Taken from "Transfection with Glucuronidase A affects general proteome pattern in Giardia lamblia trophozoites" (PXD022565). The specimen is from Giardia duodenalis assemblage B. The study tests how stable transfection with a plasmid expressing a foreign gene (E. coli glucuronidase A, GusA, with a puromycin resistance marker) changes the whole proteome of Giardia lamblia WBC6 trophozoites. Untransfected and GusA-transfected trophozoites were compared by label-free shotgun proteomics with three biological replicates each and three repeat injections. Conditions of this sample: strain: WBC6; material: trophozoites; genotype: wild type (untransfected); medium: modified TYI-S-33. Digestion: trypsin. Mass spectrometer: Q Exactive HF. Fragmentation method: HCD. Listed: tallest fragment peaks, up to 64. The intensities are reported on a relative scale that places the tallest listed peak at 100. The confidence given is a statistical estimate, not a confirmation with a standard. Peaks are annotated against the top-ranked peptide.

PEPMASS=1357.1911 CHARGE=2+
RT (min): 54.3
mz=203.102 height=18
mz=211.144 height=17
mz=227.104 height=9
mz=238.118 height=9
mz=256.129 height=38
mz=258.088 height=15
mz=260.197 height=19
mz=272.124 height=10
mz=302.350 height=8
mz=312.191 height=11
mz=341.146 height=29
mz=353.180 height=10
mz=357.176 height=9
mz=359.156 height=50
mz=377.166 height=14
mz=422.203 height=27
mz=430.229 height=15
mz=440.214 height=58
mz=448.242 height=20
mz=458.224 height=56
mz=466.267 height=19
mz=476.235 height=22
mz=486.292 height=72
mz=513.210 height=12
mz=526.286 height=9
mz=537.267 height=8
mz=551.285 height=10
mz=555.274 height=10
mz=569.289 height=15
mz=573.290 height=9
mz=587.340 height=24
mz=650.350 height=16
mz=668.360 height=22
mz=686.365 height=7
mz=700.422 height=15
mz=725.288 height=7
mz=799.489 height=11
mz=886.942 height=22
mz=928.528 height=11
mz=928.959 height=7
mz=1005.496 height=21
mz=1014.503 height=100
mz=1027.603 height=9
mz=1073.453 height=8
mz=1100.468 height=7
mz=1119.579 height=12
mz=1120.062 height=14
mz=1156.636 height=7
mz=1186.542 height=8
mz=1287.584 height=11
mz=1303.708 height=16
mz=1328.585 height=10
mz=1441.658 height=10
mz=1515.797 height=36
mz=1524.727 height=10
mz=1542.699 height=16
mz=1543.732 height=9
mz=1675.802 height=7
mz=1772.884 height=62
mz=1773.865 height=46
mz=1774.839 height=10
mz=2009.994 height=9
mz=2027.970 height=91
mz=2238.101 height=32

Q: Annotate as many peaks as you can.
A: y2 at 260.197; y4 at 486.292; y5 at 587.340; y6 at 700.422; y7 at 799.489; y8 at 928.528; y9 at 1027.603; y10 at 1156.636; y11 at 1303.708; y13 at 1515.797; y14 at 1675.802; y15 at 1772.884; y15 2+ at 886.942; y18 at 2027.970; y18 2+ at 1014.503; y20 at 2238.101; y20 2+ at 1119.579; b2 at 203.102; b4 at 377.166; b5 at 476.235; b6 at 573.290; b7 at 686.365; y16-NH3 2+ at 928.959; y18-H2O at 2009.994; y18-H2O 2+ at 1005.496; b3-H2O at 272.124; b4-H2O at 359.156; b5-H2O at 458.224; b6-H2O at 555.274; b7-H2O at 668.360; a5 at 448.242; int(PI) at 211.144; int(PE) at 227.104; int(PGT-H2O) at 238.118; int(PGT) at 256.129; int(PC[Carbamidomethyl]) at 258.088; int(LTP) at 312.191; int(PGTP) at 353.180; int(PIPGT) at 466.267; int(PGTPC[Carbamidomethyl]) at 513.210

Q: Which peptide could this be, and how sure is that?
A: TTSSVPIPGTPC[Carbamidomethyl]PDFEVEVLTPELK
Est. probability: 99%

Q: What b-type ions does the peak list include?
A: b2, b4, b5, b6 and b7.

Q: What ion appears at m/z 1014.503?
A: m/z 1014.503: y18 2+, the last 18 residues (PGTPCPDFEVEVLTPELK), charge 2+.